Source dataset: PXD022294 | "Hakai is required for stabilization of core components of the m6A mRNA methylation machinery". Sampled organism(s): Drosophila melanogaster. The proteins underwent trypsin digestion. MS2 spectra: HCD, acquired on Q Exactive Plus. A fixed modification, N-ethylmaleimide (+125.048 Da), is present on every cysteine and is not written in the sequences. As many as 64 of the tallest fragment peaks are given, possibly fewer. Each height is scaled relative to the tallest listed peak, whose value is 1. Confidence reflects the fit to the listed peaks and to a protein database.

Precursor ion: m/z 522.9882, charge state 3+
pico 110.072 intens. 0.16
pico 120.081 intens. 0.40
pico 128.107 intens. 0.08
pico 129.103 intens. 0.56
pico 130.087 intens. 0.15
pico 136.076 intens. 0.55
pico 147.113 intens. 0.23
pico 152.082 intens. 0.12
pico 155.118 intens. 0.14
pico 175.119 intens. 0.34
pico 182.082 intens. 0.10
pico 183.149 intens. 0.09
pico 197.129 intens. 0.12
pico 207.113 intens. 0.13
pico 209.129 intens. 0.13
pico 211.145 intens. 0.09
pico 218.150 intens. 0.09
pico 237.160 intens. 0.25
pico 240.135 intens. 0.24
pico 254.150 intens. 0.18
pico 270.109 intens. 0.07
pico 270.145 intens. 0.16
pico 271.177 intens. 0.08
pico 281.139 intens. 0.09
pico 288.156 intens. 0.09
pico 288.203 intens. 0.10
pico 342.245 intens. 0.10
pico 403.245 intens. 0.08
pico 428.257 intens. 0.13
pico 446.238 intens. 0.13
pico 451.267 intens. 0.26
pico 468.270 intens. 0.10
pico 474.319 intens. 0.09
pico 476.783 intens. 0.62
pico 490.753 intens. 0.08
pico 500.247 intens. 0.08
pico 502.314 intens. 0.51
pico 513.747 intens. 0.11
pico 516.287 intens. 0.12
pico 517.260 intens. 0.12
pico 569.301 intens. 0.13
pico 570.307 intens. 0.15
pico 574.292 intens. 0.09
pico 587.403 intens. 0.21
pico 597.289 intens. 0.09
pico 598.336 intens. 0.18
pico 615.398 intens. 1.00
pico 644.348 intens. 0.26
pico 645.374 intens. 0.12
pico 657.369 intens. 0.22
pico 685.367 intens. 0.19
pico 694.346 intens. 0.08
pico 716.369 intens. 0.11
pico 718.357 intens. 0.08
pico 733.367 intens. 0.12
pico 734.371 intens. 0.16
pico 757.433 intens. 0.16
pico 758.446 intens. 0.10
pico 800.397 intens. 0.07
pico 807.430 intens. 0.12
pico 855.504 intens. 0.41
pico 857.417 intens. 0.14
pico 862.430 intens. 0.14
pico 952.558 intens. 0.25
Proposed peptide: RVFVLPPLKQQNK
Est. probability: 99%
Also possible: nothing close
Modifications: none
Theoretical neutral mass: 1565.9406 Da
Precursor error: +1.4 ppm
Explained intensity: 43%
Backbone bonds with an ion: 7 of 12
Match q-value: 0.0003
Order not fixed by the main ion series: R1-F3, K9-N12
Marked peaks:
- 147.113: y1 +K
- 645.374: y5
- 758.446: y6 +L
- 855.504: y7 +P
- 428.257: y7 2+
- 952.558: y8 +P
- 476.783: y8 2+
- 403.245: b3 +RVF
- 502.314: b4 +V
- 615.398: b5 +L
- 129.103: y1-H2O
- 130.087: y1-NH3
- 500.247: y4-NH3
- 468.270: y8-NH3 2+
- 120.081: b2-NH3 2+
- 474.319: a4
- 587.403: a5